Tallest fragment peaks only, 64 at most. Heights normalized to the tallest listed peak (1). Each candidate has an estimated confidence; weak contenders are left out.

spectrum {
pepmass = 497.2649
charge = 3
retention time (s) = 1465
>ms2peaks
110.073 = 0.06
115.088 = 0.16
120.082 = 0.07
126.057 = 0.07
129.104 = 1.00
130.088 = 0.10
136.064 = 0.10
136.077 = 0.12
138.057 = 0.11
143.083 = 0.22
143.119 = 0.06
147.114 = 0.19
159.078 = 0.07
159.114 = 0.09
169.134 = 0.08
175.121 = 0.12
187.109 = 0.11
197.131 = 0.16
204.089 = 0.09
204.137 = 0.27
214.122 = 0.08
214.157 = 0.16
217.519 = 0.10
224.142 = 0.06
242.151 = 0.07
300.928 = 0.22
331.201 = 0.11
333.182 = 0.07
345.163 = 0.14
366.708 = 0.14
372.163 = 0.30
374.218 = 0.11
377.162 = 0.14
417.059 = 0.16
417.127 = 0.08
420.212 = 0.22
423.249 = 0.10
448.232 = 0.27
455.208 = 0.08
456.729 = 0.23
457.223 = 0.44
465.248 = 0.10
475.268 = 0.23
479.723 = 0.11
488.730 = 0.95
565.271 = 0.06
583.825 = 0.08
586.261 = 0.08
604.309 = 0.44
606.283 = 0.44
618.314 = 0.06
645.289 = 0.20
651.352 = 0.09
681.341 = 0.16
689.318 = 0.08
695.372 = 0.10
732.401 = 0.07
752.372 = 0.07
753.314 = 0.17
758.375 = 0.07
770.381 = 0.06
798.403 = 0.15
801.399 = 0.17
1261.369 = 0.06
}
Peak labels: 175.121: y1, 374.218: y4, 475.268: y5, 604.309: y6, 732.401: y7, 366.708: y7(2+), 423.249: y8(2+), 681.341: y13(2+), 645.289: b6, 758.375: b7
Plausible peptides: {"KTNADDIKETAAGR": "secure"}
Precursor mass error: +13.2 ppm | Explained intensity: 16% | Cleavages seen: 7 of 13 | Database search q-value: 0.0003 | Taxon: Leuconostoc gelidum | Observed mass: 1488.773 Da

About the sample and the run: Sample details: material: bacterial cells; medium: meat simulation medium; time: exponential growth phase. The proteins had been digested by trypsin. Spectra were acquired by HCD fragmentation; the instrument was Q Exactive HF-X.